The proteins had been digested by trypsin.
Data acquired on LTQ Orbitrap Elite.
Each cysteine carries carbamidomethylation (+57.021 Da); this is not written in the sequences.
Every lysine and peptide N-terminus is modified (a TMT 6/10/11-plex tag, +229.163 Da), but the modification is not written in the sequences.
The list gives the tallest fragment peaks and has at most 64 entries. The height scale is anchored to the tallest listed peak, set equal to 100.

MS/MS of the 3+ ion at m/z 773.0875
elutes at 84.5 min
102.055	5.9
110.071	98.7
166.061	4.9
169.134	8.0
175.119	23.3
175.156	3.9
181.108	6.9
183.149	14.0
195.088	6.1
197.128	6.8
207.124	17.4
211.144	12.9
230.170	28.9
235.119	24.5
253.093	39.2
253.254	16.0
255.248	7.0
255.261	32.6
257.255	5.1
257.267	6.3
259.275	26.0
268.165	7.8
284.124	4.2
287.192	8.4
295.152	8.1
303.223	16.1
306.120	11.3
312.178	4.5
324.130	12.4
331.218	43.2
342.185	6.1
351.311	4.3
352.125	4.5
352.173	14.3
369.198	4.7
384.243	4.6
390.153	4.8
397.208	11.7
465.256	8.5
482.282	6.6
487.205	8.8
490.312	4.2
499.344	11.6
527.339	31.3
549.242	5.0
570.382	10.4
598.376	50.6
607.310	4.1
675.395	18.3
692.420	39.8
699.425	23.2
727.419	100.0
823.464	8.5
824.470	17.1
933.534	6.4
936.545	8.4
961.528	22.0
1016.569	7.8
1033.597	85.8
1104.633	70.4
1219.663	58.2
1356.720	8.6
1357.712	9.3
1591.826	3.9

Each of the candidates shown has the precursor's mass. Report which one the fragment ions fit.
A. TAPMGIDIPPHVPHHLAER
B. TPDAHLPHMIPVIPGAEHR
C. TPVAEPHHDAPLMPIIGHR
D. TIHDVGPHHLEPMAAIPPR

Final answer: C, TPVAEPHHDAPLMPIIGHR. The b and y ions that match come to 2 for A, 6 for B, 18 for C and 2 for D.

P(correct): 99%
Ion assignments:
175.119 → y1
312.178 → y2
369.198 → y3
482.282 → y4
692.420 → y6
823.464 → y7
936.545 → y8
1033.597 → y9
1104.633 → y10
1219.663 → y11
1356.720 → y12
331.218 → b1
527.339 → b3
598.376 → b4
727.419 → b5
824.470 → b6
961.528 → b7
607.310 → b9++
295.152 → y2-NH3
352.173 → y3-NH3
465.256 → y4-NH3
675.395 → y6-NH3
1016.569 → y9-NH3
303.223 → a1
499.344 → a3
570.382 → a4
699.425 → a5
933.534 → a7
169.134 → PV-CO internal
183.149 → PL-CO internal
195.088 → GH internal
197.128 → PV internal
207.124 → PH-CO internal
211.144 → PL internal
235.119 → PH internal
253.093 → HD internal
268.165 → PVA internal
284.124 → DAP internal
324.130 → HDA internal
342.185 → PLM internal
390.153 → HHD internal
397.208 → PVAE internal
487.205 → PHHD internal
102.055 → E immonium
110.071 → H immonium
230.170 → cleaved tag